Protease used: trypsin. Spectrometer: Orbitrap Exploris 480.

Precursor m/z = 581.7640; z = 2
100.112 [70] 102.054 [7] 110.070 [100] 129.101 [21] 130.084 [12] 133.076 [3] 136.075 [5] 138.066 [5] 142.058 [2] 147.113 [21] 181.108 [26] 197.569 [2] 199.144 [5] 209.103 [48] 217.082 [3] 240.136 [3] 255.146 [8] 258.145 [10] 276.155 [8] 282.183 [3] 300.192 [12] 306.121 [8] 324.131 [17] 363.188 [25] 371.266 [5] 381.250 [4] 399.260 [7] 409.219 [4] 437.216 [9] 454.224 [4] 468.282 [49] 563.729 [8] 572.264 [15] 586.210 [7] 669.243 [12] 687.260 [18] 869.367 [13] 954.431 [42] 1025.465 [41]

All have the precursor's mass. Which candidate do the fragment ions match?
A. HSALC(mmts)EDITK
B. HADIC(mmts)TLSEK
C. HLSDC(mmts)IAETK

Choose B, HADIC(mmts)TLSEK.

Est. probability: 99%
Fragment assignments:
110.070 → imm H
209.103 → b2+
954.431 → y8+
1025.465 → y9+
181.108 → a2+
363.188 → y3+
129.101 → y1-H2O+
147.113 → y1+
687.260 → b6+
324.131 → b3+
869.367 → b8-H2O+
669.243 → b6-H2O+
258.145 → y2-H2O+
437.216 → b4+
276.155 → y2+
306.121 → b3-H2O+
102.054 → imm E
586.210 → b5+
409.219 → a4+
217.082 → internal SE